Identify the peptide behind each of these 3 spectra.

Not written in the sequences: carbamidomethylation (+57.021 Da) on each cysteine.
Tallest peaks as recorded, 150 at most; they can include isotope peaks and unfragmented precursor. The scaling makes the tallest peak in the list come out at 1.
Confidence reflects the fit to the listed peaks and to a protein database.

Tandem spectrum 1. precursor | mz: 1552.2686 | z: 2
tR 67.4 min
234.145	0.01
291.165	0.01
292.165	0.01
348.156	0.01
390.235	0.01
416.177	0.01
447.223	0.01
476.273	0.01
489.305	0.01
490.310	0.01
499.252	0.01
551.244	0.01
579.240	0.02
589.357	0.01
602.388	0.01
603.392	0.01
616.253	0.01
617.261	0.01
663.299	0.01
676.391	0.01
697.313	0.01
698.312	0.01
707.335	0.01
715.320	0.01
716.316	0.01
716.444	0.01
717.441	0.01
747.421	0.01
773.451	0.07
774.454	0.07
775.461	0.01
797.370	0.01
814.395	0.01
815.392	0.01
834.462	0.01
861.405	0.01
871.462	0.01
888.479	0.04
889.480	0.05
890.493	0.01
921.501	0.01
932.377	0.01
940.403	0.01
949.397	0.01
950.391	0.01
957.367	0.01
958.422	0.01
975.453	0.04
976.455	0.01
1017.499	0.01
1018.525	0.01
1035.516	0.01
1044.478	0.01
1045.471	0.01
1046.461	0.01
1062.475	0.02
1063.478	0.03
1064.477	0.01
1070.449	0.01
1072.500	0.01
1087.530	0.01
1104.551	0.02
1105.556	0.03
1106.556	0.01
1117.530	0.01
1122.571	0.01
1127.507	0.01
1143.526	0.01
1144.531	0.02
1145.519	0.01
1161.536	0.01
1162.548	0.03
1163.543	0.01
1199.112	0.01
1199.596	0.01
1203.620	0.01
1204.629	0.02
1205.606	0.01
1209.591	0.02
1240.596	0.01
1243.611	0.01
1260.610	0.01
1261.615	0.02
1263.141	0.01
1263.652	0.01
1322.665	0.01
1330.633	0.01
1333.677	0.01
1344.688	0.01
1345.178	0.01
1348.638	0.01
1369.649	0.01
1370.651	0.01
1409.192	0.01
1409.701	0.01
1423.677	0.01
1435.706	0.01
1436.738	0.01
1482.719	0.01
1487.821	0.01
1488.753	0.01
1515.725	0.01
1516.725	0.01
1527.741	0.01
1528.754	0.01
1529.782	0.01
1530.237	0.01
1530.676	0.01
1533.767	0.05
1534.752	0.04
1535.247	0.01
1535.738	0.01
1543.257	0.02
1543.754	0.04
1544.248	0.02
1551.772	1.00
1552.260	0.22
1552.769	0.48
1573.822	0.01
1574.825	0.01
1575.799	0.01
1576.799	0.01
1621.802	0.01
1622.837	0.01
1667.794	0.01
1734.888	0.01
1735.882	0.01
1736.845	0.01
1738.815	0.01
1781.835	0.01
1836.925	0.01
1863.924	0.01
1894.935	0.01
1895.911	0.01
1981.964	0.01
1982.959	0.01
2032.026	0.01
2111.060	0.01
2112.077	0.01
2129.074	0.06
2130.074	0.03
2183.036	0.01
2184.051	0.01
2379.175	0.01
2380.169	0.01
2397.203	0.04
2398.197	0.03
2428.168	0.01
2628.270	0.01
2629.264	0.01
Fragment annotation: 234.145 is y2, 416.177 is b4, 476.273 is y4, 551.244 is a5, 579.240 is b5, 589.357 is y5, 676.391 is y6, 707.335 is b6, 747.421 is y7, 834.462 is y8, 861.405 is b8, 921.501 is y9, 958.422 is b9-NH3, 975.453 is b9, 976.455 is b9 13C, 1018.525 is y10-NH3, 1035.516 is y10, 1072.500 is b10, 1104.551 is y11-H2O, 1105.556 is y11-NH3, 1106.556 is y11-NH3 13C, 1122.571 is y11, 1199.112 is y24^2+, 1209.591 is y12, 1240.596 is b12, 1263.141 is y25^2+, 1263.652 is y25^2+ 13C, 1322.665 is y13, 1344.688 is y26^2+, 1369.649 is b13, 1370.651 is b13 13C, 1409.192 is y27^2+, 1409.701 is y27^2+ 13C, 1435.706 is b28^2+, 1436.738 is y14, 1482.719 is b14, 1543.257 is precursor-H2O^2+, 1543.754 is precursor-H2O^2+ 13C, 1544.248 is precursor-H2O^2+ 13C2, 1552.260 is precursor^2+, 1552.769 is precursor^2+ 13C, 1621.802 is y16, 1667.794 is b16, 1734.888 is y17, 1735.882 is y17 13C, 1781.835 is b17, 1863.924 is y18, 1894.935 is b18, 1981.964 is b19, 1982.959 is b19 13C, 2032.026 is y20, 2111.060 is y21-H2O, 2112.077 is y21-H2O 13C, 2129.074 is y21, 2130.074 is y21 13C, 2183.036 is b21, 2184.051 is b21 13C, 2379.175 is y24-H2O, 2380.169 is y24-H2O 13C, 2397.203 is y24, 2398.197 is y24 13C, 2428.168 is b24, 2628.270 is b26, 2629.264 is b26 13C
Suggested sequence: TGQEYKPGNPPAEIGQNISSNSSASILESK 0.99
Elemental formula: C131H211N37O50
Matched intensity: 42%
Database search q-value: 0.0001
Species: Homo sapiens

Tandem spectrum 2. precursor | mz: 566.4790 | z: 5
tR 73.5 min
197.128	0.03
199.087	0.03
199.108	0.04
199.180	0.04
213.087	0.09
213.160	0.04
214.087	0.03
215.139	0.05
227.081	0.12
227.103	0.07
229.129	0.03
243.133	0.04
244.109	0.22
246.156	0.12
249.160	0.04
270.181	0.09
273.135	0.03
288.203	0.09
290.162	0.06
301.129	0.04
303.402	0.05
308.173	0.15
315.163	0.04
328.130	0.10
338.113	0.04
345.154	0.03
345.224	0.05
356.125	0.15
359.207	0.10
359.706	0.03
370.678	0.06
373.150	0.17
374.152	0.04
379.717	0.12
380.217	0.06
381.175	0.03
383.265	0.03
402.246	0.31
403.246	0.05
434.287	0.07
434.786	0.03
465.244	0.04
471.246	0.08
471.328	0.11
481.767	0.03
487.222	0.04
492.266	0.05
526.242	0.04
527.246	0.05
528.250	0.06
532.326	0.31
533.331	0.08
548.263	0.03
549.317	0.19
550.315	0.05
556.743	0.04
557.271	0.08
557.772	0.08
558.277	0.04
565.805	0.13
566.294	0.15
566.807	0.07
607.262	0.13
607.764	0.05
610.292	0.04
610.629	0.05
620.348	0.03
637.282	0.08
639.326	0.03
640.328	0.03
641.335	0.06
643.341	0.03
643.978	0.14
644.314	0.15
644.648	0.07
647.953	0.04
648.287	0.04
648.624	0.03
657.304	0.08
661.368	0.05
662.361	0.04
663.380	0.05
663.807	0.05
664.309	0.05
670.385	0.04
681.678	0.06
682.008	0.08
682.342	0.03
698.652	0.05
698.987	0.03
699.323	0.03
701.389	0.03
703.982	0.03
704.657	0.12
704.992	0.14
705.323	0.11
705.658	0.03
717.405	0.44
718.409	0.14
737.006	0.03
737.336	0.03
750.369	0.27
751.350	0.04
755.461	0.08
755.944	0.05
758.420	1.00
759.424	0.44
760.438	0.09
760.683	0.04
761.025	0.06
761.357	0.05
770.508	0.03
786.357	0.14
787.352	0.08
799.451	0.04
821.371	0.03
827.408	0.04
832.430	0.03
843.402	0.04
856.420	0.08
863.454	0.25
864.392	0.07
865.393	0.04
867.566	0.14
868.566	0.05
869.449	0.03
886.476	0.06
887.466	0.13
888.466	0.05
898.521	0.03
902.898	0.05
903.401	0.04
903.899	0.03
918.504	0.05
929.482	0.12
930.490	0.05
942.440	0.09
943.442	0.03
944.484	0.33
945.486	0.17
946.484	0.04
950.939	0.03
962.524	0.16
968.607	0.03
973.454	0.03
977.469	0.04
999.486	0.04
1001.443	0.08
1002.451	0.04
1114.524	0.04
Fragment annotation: 229.129 is y2-NH3, 246.156 is y2, 290.162 is b3-H2O, 308.173 is b3, 345.224 is y3, 359.207 is y7^2+, 359.706 is y7^2+ 13C, 381.175 is internal PDPA, 402.246 is y4, 403.246 is y4 13C, 465.244 is y9^2+, 549.317 is y5, 550.315 is y5 13C, 610.292 is y16^3+, 610.629 is y16^3+ 13C, 620.348 is y6, 643.978 is y17^3+, 644.314 is y17^3+ 13C, 644.648 is y17^3+ 13C2, 681.678 is y18^3+, 682.008 is y18^3+ 13C, 682.342 is y18^3+ 13C2, 704.657 is b17^3+, 704.992 is b17^3+ 13C, 705.323 is b17^3+ 13C2, 705.658 is b17^3+ 13C3, 717.405 is y7, 718.409 is y7 13C, 737.006 is b18^3+, 737.336 is b18^3+ 13C, 760.683 is b19^3+, 761.025 is b19^3+ 13C, 761.357 is b19^3+ 13C2, 786.357 is b6, 832.430 is y8, 929.482 is y9, 930.490 is y9 13C
Suggested sequence: GIHYWELTVDRYDNHPDPAFGVAR 0.99
Elemental formula: C129H182N36O37
Matched intensity: 27%
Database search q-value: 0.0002
Species: Homo sapiens

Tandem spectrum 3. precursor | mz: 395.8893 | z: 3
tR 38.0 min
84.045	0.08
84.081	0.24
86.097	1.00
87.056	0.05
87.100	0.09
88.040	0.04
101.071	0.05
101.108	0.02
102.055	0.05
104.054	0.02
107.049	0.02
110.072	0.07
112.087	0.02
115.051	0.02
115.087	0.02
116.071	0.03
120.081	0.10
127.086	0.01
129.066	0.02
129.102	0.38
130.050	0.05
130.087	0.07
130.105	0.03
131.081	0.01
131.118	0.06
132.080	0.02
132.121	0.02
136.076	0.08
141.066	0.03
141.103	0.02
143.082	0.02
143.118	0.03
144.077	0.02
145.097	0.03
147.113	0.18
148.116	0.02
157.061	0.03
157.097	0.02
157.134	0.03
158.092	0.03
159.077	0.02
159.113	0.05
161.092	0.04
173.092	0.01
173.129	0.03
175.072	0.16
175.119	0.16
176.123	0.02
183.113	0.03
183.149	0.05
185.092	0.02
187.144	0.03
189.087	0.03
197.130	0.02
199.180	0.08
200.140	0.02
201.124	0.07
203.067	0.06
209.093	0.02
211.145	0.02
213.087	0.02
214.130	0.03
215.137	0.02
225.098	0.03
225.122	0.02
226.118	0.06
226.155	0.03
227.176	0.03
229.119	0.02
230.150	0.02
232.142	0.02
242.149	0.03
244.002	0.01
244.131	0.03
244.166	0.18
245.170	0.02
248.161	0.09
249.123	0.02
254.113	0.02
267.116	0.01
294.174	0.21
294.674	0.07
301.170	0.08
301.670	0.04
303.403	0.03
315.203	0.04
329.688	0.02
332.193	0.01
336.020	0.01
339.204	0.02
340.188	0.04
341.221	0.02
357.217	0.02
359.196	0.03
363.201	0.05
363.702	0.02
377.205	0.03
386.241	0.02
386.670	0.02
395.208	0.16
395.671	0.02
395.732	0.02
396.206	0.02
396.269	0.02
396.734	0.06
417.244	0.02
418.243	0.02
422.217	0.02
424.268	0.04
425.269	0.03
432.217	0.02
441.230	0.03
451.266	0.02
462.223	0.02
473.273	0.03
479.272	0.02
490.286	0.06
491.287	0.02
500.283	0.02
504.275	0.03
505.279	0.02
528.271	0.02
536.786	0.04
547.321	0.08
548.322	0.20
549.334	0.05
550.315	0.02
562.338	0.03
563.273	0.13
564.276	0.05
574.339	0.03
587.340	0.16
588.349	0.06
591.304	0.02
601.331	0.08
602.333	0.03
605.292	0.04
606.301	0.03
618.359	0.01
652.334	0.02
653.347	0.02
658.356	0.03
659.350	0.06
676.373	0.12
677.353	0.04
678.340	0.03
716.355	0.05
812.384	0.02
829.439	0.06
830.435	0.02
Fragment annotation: 84.045 is imm(E-H2O), 84.081 is imm(K-NH3), 86.097 is imm(L/I), 87.056 is imm(N), 87.100 is imm(L/I) 13C, 88.040 is imm(D), 101.108 is imm(K), 102.055 is imm(E), 129.102 is y1-H2O, 130.087 is y1-NH3, 130.105 is y1-H2O 13C, 147.113 is y1, 148.116 is y1 13C, 201.124 is a2, 226.155 is y2-H2O, 229.119 is b2, 244.166 is y2, 245.170 is y2 13C, 315.203 is y3, 339.204 is b3-H2O, 340.188 is b3-NH3, 357.217 is b3, 386.241 is y4, 473.273 is y5, 479.272 is y9^2+, 528.271 is y10-NH3^2+, 536.786 is y10^2+, 716.355 is y7, 829.439 is y8, 830.435 is y8 13C
Suggested sequence: LDKLENSAAPK 0.99
Elemental formula: C51H88N14O18
Matched intensity: 38%
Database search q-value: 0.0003
Species: Homo sapiens

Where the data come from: Source organism: Homo sapiens. Sample conditions: material: cells; extract: anti-Flag immunoprecipitation. Digestion: trypsin. Instrument = Q Exactive HF; fragmentation = HCD.